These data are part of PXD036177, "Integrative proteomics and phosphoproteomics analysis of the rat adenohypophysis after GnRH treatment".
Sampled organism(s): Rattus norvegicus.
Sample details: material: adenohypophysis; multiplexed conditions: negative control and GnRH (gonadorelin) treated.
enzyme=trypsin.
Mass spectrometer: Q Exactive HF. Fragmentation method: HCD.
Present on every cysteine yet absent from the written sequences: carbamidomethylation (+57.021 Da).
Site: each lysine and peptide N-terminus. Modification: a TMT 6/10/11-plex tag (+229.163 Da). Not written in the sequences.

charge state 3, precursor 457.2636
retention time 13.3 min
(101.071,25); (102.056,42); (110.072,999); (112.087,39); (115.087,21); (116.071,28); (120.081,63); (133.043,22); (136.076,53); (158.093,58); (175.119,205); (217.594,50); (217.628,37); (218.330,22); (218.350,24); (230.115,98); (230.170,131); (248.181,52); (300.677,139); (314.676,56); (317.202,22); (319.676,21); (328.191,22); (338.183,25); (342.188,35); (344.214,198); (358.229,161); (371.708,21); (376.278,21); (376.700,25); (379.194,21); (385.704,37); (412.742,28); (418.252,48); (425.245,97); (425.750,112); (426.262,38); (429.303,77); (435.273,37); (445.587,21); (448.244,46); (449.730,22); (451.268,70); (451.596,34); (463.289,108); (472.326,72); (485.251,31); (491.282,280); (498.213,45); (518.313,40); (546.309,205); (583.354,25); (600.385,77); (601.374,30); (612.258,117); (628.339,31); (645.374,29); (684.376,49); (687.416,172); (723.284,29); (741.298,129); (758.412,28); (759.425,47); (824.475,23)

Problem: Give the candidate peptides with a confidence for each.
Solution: STQHSQALLR
Estimated confidence: very strong, 99%
Other contenders: none

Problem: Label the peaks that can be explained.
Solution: 110.072 immonium H | 546.309 b3 | 175.119 y1 | 344.214 y6++ | 687.416 y6 | 230.170 tag ion | 230.115 internal TQ | 600.385 y5 | 472.326 y4 | 158.093 y1-NH3 | 418.252 b2 | 518.313 a3 | 112.087 immonium R-NH3 | 385.704 b5++ | 342.188 b4++ | 485.251 b7++ | 412.742 y7++ | 101.071 immonium Q | 376.700 b5-H2O++ | 583.354 y5-NH3 | 824.475 y7 | 449.730 b6++ | 317.202 b1
Likely interfering peptide: NFHENCYR (3+), giving 338.183 y2 | 491.282 b2 | 498.213 y3 | 612.258 y4 | 628.339 b3 | 741.298 y5